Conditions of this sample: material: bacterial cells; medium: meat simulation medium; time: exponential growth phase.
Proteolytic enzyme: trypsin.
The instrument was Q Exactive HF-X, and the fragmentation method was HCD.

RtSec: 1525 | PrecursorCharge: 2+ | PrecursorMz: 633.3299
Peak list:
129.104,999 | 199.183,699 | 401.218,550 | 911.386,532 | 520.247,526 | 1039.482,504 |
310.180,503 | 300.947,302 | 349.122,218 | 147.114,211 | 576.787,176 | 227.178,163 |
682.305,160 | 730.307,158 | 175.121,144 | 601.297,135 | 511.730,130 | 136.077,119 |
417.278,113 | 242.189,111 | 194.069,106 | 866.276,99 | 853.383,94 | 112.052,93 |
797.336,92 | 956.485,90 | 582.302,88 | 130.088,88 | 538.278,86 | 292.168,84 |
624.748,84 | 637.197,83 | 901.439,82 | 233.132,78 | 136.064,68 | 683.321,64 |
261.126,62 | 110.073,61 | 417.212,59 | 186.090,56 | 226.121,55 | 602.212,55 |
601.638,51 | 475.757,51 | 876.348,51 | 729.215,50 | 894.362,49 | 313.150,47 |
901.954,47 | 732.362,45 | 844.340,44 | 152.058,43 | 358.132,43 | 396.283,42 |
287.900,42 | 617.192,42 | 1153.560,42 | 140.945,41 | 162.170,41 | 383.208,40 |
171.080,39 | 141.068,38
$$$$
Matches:
* IIKNDGAEDYK (very high)
Molecular formula: C55H88N14O20 | Calculated monoisotopic mass: 1264.6299 Da | Mass error: +12.1 ppm | Matched intensity: 58% | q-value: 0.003 | Precursor neutral mass: 1264.645 Da | Stretches of unproven order: A7-D9
Interpreted peaks:
129.104 → y1-H2O
130.088 → y1-NH3
136.077 → imm. Y
147.114 → y1
199.183 → a2
227.178 → b2
242.189 → internal IK
292.168 → y2-H2O
310.180 → y2
313.150 → y5^2
511.730 → y9-NH3^2
520.247 → y9^2
576.787 → y10^2
682.305 → y6
797.336 → y7
894.362 → y8-NH3
911.386 → y8
956.485 → b9
1039.482 → y9